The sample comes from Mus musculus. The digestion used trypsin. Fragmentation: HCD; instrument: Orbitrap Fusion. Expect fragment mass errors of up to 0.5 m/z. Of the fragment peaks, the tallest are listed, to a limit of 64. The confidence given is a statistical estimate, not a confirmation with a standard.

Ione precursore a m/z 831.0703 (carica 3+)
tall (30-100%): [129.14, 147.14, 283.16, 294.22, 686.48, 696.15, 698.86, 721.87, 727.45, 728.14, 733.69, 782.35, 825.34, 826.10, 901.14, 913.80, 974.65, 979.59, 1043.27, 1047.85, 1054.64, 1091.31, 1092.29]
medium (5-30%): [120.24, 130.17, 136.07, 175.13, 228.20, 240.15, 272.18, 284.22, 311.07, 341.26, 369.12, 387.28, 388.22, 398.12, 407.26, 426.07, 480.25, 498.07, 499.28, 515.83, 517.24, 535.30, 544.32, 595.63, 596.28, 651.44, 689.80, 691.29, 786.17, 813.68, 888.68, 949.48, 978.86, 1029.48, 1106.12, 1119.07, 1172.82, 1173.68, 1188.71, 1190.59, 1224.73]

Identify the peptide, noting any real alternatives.
FYSHMVRPGDLTGHSDFHLFK, probability 0.99

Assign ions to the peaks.
y1-H2O 129.14, imm Y 136.07, y1 147.14, a2 283.16, y2 294.22, b2 311.07, b3 398.12, y3 407.26, y8^2+ 515.83, b4-H2O 517.24, b4 535.30, y4 544.32, y11^2+ 651.44, y5 691.29, y18^3+ 698.86, b19^3+ 733.69, y20^3+ or b20^3+ 782.35, y14^2+ 786.17, p-H2O^3+ 825.34, b16^2+ 901.14, y16^2+ 913.80, b17^2+ 974.65, y17^2+ 978.86, b18^2+ 1043.27, y18^2+ 1047.85, y19^2+ 1091.31, y20^2+ 1172.82, y10 1188.71, b10 1190.59